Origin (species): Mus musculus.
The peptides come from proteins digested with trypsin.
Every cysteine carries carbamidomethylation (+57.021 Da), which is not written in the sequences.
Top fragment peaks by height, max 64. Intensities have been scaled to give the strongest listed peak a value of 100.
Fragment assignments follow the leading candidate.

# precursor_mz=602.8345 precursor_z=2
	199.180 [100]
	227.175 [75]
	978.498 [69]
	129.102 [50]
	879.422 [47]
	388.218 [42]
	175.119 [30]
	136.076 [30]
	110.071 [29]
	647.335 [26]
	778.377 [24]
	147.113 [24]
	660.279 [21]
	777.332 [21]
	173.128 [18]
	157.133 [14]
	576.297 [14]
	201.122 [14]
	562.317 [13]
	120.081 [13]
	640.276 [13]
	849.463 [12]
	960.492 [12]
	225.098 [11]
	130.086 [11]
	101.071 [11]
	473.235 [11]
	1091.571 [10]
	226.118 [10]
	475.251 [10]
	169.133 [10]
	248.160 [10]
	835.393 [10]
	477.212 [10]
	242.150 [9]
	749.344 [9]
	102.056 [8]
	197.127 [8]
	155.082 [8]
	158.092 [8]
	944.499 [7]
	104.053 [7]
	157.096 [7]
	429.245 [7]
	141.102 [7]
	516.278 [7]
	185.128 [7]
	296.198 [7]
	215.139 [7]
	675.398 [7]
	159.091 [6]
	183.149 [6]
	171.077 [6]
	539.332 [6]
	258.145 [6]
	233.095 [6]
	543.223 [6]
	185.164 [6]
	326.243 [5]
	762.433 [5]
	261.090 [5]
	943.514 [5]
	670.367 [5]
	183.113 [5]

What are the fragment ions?
| m/z | ion |
|---|---|
| 104.053 | immonium M |
| 129.102 | y1-H2O |
| 130.086 | y1-NH3 |
| 147.113 | y1 |
| 155.082 | int(PG) |
| 173.128 | int(VT-CO) |
| 183.113 | int(VT-H2O) |
| 199.180 | a2 |
| 201.122 | int(VT) |
| 227.175 | b2 |
| 233.095 | int(TM) |
| 326.243 | b3 |
| 388.218 | y4 |
| 475.251 | y5 |
| 576.297 | y6 |
| 647.335 | y7 |
| 778.377 | y8 |
| 879.422 | y9 |
| 978.498 | y10 |
| 1091.571 | y11 |

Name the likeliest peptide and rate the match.
ILVTMATSPGSK
ID confidence: 99%